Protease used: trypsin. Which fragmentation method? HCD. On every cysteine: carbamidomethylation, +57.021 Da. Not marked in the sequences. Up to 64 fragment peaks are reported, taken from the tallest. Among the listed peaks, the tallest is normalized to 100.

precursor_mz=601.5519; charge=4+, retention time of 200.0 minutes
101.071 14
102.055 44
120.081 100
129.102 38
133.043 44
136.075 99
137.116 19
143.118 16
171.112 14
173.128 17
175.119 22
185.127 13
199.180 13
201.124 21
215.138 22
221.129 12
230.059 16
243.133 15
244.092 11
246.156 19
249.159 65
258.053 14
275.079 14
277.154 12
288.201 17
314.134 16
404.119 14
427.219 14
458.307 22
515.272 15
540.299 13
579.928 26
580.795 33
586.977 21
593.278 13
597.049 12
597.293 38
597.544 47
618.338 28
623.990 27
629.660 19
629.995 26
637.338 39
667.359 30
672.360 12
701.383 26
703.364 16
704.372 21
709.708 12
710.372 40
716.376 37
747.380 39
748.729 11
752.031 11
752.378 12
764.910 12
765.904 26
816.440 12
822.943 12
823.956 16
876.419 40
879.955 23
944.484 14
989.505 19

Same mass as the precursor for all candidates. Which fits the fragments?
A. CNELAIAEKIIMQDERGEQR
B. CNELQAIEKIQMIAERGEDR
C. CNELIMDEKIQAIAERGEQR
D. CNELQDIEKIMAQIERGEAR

CNELQDIEKIMAQIERGEAR, candidate D. The b and y ion matches total 6 for A, 8 for B, 7 for C and 14 for D.

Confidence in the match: 99%
Peak assignments: 101.07 = immonium Q; 102.06 = immonium E; 133.04 = a1; 175.12 = y1; 246.16 = y2; 258.05 = b2-NH3; 275.08 = b2; 404.12 = b3; 515.27 = y9++; 580.80 = y10++; 586.98 = y15+++; 597.05 = prec-H2O++++; 597.29 = prec-NH3++++; 597.54 = prec-NH3++++ 13C; 629.66 = y16+++; 630.00 = y16+++ 13C; 637.34 = y11++; 667.36 = y17+++; 701.38 = y12++; 710.37 = y18+++; 765.90 = y13++; 879.96 = y15++